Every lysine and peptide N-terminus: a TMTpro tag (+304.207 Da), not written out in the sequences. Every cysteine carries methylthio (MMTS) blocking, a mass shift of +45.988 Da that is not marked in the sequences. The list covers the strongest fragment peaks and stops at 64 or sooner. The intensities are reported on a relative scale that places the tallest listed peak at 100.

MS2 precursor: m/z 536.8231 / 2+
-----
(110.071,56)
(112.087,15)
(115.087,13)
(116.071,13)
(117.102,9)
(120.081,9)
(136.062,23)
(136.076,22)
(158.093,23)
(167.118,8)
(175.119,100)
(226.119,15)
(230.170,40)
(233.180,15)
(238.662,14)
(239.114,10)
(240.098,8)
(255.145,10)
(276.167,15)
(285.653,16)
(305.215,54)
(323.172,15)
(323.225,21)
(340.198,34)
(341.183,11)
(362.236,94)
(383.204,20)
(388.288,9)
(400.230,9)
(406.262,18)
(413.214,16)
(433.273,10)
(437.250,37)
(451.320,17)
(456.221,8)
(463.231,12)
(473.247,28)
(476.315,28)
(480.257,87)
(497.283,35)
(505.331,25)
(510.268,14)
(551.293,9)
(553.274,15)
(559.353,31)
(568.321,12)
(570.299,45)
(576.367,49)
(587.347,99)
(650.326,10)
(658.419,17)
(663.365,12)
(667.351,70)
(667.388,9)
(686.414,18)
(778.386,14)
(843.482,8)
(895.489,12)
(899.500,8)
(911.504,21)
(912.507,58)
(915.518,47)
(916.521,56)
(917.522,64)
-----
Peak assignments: y1 +R 175.119; y4 +PGA 400.230; y5 +P 497.283; y6 +A 568.321; y7 +V 667.388; b1 +T 406.262; b2 +V 505.331; b3 +A 576.367; y1-NH3 158.093; y4-NH3 383.204; y5-NH3 480.257; y6-NH3 551.293; int. PGA 226.119; int. APPG 323.172; R-NH3 immonium 112.087; whole tag 305.215
Sequence: TVAPPGAR, probability 99%
Mods: only the fixed ones | Chemical formula: C41[13C]7H82N12[15N]2O13 | Precursor error: -4.2 ppm | Intensity explained: 29% | Protein match: Heterogeneous nuclear ribonucleoprotein U (HNRNPU, Q00839) | Residues: 197-204 | Neutral mass: 1071.632 Da | Termini: one end was not made by the enzyme

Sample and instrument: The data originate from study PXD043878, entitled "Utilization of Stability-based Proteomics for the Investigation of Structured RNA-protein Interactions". This sample is of Homo sapiens origin. Sample details: strain: LNCaP; material: nuclear lysate. Proteolysis was carried out with trypsin. Acquisition: HCD on Orbitrap Exploris 480.